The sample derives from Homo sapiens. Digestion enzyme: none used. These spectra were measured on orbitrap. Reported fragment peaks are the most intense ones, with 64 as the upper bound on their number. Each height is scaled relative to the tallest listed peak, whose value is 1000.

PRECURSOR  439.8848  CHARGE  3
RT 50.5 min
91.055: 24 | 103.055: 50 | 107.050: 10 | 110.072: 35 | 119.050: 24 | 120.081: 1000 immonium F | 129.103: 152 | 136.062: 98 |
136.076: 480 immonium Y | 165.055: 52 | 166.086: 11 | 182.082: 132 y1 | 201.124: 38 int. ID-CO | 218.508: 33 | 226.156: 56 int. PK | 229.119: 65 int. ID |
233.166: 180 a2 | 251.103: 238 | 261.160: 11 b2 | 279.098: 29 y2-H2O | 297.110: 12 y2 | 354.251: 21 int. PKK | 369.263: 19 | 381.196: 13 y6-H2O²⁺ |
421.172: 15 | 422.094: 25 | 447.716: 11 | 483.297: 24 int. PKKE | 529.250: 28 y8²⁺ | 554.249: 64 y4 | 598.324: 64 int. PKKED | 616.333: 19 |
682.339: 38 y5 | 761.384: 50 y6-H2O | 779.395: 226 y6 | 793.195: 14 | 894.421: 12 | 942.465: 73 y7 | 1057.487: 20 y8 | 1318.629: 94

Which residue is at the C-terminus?
Y, that is, tyrosine.

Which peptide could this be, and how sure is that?
FIDYPKKEDY, probability 0.99

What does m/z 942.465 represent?
The peak at m/z 942.465 is assigned to y7, which represents the last 7 residues (YPKKEDY), charge 1+.